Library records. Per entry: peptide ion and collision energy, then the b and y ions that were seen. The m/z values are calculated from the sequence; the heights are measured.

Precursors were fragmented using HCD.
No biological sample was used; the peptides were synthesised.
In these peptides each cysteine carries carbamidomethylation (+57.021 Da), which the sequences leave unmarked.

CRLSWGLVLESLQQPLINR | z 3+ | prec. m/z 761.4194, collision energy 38
175.119 [20] (y1)
289.162 [21] (y2)
306.695 [5] (y5^2+)
317.139 [3] (b2)
380.682 [3] (b6^2+)
402.246 [14] (y3)
430.223 [2] (b3)
437.224 [11] (b7^2+)
486.758 [9] (b8^2+)
515.330 [8] (y4)
517.255 [3] (b4)
543.300 [3] (b9^2+)
612.383 [100] (y5)
651.337 [1] (b11^2+)
703.334 [4] (b5)
705.409 [4] (y12^2+)
740.441 [34] (y6)
760.356 [33] (b6)
868.500 [46] (y7)
873.440 [69] (b7)
972.508 [62] (b8)
981.584 [13] (y8)
1068.616 [25] (y9)
1085.592 [13] (b9)
1197.659 [17] (y10)
1214.635 [9] (b10)
1301.667 [6] (b11)
1310.743 [8] (y11)
1414.751 [3] (b12)
1542.810 [1] (b13)

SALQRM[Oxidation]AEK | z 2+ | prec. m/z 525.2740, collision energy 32
147.113 [100] (y1)
159.076 [58] (b2)
272.160 [19] (b3)
276.155 [23] (y2)
347.193 [16] (y3)
352.181 [8] (b6^2+)
387.700 [6] (b7^2+)
389.697 [6] (y6^2+)
400.219 [4] (b4)
446.239 [64] (y7^2+)
452.221 [3] (b8^2+)
481.758 [25] (y8^2+)
494.228 [5] (y4)
556.320 [19] (b5)
650.329 [19] (y5)
703.356 [11] (b6)
774.393 [28] (b7)
778.388 [30] (y6)
891.472 [24] (y7)
903.435 [63] (b8)

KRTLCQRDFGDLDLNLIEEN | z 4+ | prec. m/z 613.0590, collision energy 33
133.061 [100] (y1)
262.103 [15] (y2)
391.146 [6] (y3)
459.895 [5] (b11^3+)
497.589 [2] (b12^3+)
504.230 [1] (y4)
529.780 [6] (b8^2+)
535.932 [23] (b13^3+)
573.626 [6] (b14^3+)
603.314 [2] (b9^2+)
611.641 [17] (b15^3+)
631.825 [1] (b10^2+)
649.335 [12] (b16^3+)
689.338 [31] (b11^2+)
745.880 [8] (b12^2+)
803.394 [77] (b13^2+)
859.936 [28] (b14^2+)
916.957 [88] (b15^2+)
973.499 [32] (b16^2+)
1030.041 [3] (b17^2+)
1094.563 [3] (b18^2+)

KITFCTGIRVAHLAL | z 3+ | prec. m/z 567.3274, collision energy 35
132.102 [15] (y1)
203.139 [18] (y2)
242.186 [11] (b2)
316.223 [2] (y3)
343.234 [2] (b3)
539.297 [3] (b9^2+)
588.832 [5] (b10^2+)
605.840 [3] (y11^2+)
624.350 [50] (b11^2+)
650.333 [2] (b5)
679.374 [38] (y12^2+)
692.880 [100] (b12^2+)
729.898 [15] (y13^2+)
749.422 [7] (b13^2+)
779.489 [3] (y7)
786.440 [5] (y14^2+)
892.573 [1] (y8)
949.594 [3] (y9)
1050.642 [5] (y10)
1210.672 [5] (y11)
1247.693 [4] (b11)
1357.741 [1] (y12)

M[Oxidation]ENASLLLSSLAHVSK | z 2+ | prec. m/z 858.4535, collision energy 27
147.113 [6] (y1)
234.145 [33] (y2)
277.085 [44] (b2)
333.213 [20] (y3)
391.128 [37] (b3)
462.165 [64] (b4)
470.272 [39] (y4)
471.274 [5] (y9^2+)
541.309 [27] (y5)
549.197 [22] (b5)
627.874 [3] (y12^2+)
654.393 [15] (y6)
662.281 [22] (b6)
663.393 [3] (y13^2+)
692.350 [7] (b13^2+)
720.414 [16] (y14^2+)
741.425 [35] (y7)
741.885 [5] (b14^2+)
775.365 [29] (b7)
784.936 [4] (y15^2+)
785.401 [7] (b15^2+)
828.457 [100] (y8)
888.450 [16] (b8)
941.541 [96] (y9)
975.482 [7] (b9)
1054.625 [88] (y10)
1246.635 [5] (b12)
1254.742 [60] (y12)
1325.779 [21] (y13)
1383.694 [7] (b13)
1439.822 [22] (y14)
1482.762 [10] (b14)
1568.864 [4] (y15)

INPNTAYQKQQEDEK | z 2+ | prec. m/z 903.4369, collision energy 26
147.113 [1] (y1)
228.134 [5] (b2)
276.155 [8] (y2)
391.182 [3] (y3)
520.225 [2] (y4)
540.278 [1] (b5)
611.315 [2] (b6)
648.284 [3] (y5)
741.347 [1] (y12^2+)
774.378 [2] (b7)
776.342 [4] (y6)
789.873 [100] (y13^2+)
830.384 [2] (b14^2+)
846.895 [13] (y14^2+)
904.437 [26] (y7)
1032.496 [3] (y8)
1195.559 [5] (y9)
1266.596 [3] (y10)
1367.644 [2] (y11)
1530.718 [2] (b13)
1578.740 [3] (y13)

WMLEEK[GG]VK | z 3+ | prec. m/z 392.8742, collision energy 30
147.113 [100] (y1)
246.181 [81] (y2)
318.127 [50] (b2)
430.248 [4] (y6^2+)
431.211 [14] (b3)
488.319 [50] (y3)
560.254 [4] (b4)
617.362 [42] (y4)
746.404 [51] (y5)
859.488 [14] (y6)

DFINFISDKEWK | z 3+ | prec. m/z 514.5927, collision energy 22
263.103 [21] (b2)
333.192 [4] (y2)
376.187 [2] (b3)
396.698 [2] (y6^2+)
453.240 [2] (y7^2+)
526.774 [5] (y8^2+)
583.796 [40] (y9^2+)
640.338 [100] (y10^2+)
713.872 [1] (y11^2+)
792.389 [2] (y6)
905.473 [2] (y7)

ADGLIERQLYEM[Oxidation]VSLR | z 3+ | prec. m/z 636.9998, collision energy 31
175.119 [8] (y1)
187.071 [19] (b2)
244.093 [30] (b3)
288.203 [1] (y2)
311.173 [25] (y5^2+)
357.177 [11] (b4)
375.235 [16] (y3)
442.235 [3] (b8^2+)
457.226 [2] (y7^2+)
470.261 [1] (b5)
474.303 [13] (y4)
498.777 [4] (b9^2+)
621.339 [16] (y5)
655.848 [15] (y10^2+)
720.369 [59] (y11^2+)
750.381 [20] (y6)
755.405 [4] (b7)
776.911 [100] (y12^2+)
833.453 [10] (y13^2+)
861.964 [54] (y14^2+)
883.463 [9] (b8)
913.445 [19] (y7)
919.477 [17] (y15^2+)
996.547 [12] (b9)
1159.611 [3] (b10)

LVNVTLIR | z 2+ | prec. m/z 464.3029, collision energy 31
175.119 [8] (y1)
213.160 [18] (b2)
288.203 [3] (y2)
327.203 [9] (b3)
401.287 [5] (y3)
502.335 [29] (y4)
601.403 [16] (y5)
715.446 [100] (y6)
814.515 [11] (y7)

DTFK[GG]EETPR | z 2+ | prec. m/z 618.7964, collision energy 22
175.119 [3] (y1)
217.082 [10] (b2)
272.172 [53] (y2)
364.150 [4] (b3)
373.219 [34] (y3)
437.225 [20] (y6^2+)
502.262 [30] (y4)
510.759 [100] (y7^2+)
561.283 [31] (y8^2+)
606.288 [31] (b4)
631.305 [74] (y5)
735.331 [12] (b5)
864.373 [19] (b6)
873.442 [40] (y6)
965.421 [29] (b7)
1020.511 [14] (y7)
1062.474 [2] (b8)

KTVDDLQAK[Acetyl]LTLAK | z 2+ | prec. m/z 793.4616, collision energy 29
147.113 [48] (y1)
218.150 [69] (y2)
230.150 [26] (b2)
329.218 [18] (b3)
331.234 [45] (y3)
432.282 [62] (y4)
444.245 [52] (b4)
521.282 [25] (b9^2+)
545.366 [43] (y5)
559.272 [49] (b5)
577.824 [11] (b10^2+)
628.348 [49] (b11^2+)
672.356 [31] (b6)
684.890 [5] (b12^2+)
715.471 [37] (y6)
720.409 [11] (b13^2+)
729.414 [3] (y13^2+)
786.508 [71] (y7)
800.415 [32] (b7)
871.452 [32] (b8)
914.567 [74] (y8)
1027.651 [63] (y9)
1041.557 [45] (b9)
1142.678 [66] (y10)
1154.642 [35] (b10)
1255.689 [32] (b11)
1257.705 [100] (y11)
1356.773 [75] (y12)
1368.773 [28] (b12)
1439.810 [28] (b13)
1457.821 [83] (y13)

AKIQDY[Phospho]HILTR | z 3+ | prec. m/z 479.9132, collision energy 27
175.119 [4] (y1)
200.139 [24] (b2)
276.167 [8] (y2)
313.223 [9] (b3)
320.200 [6] (y5^2+)
389.251 [33] (y3)
441.715 [53] (y6^2+)
468.702 [18] (b7^2+)
499.229 [14] (y7^2+)
502.335 [24] (y4)
525.244 [4] (b8^2+)
556.309 [18] (b5)
563.258 [21] (y8^2+)
581.786 [1] (b9^2+)
619.800 [100] (y9^2+)
639.394 [4] (y5)
683.848 [4] (y10^2+)
799.339 [3] (b6)
882.423 [3] (y6)
936.398 [6] (b7)
997.450 [12] (y7)

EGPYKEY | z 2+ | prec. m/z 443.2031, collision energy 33
182.081 [100] (y1)
187.071 [5] (b2)
311.124 [4] (y2)
350.171 [72] (y5^2+)
378.682 [5] (y6^2+)
439.219 [84] (y3)
575.282 [7] (b5)
602.282 [35] (y4)
699.335 [11] (y5)
704.325 [11] (b6)
756.356 [4] (y6)